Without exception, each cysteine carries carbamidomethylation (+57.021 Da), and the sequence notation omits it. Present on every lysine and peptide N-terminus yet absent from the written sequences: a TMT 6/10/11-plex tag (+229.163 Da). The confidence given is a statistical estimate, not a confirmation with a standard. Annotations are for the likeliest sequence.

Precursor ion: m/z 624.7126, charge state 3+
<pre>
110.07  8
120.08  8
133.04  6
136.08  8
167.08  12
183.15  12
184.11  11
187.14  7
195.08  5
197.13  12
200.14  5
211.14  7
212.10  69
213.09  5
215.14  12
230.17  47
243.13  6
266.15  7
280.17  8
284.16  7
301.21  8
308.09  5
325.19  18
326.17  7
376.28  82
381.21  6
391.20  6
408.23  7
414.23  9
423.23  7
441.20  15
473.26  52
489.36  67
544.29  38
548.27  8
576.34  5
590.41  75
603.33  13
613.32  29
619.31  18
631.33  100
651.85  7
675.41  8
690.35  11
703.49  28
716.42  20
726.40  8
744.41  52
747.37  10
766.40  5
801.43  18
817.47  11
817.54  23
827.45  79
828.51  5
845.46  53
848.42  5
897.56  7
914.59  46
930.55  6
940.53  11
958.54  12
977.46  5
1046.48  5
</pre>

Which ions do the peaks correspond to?
631.33 = b5, 376.28 = y1, 827.45 = b7-18, 590.41 = y3, 212.10 = PN internal, 489.36 = y2, 845.46 = b7, 473.26 = b3, 744.41 = b6, 230.17 = whole tag, 914.59 = y6, 544.29 = b4, 613.32 = b5-18, 703.49 = y4, 817.54 = y5, 716.42 = a6, 325.19 = LPN internal, 603.33 = a5, 958.54 = b8, 197.13 = LT-18 internal, 215.14 = LT internal, 183.15 = LP-28 internal, 940.53 = b8-18, 817.47 = a7, 184.11 = PN-28 internal, 301.21 = b1, 726.40 = b6-18, 897.56 = y6-17, 211.14 = LP internal, 187.14 = LT-28 internal, 930.55 = a8

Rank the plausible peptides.
AGN(deam)ASLTLPNLTLK, probability 99%

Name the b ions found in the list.
b1, b3, b4, b5, b6, b7 and b8.

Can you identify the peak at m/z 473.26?
The peak at m/z 473.26 is b3: the first 3 residues (AGN), charge 1+.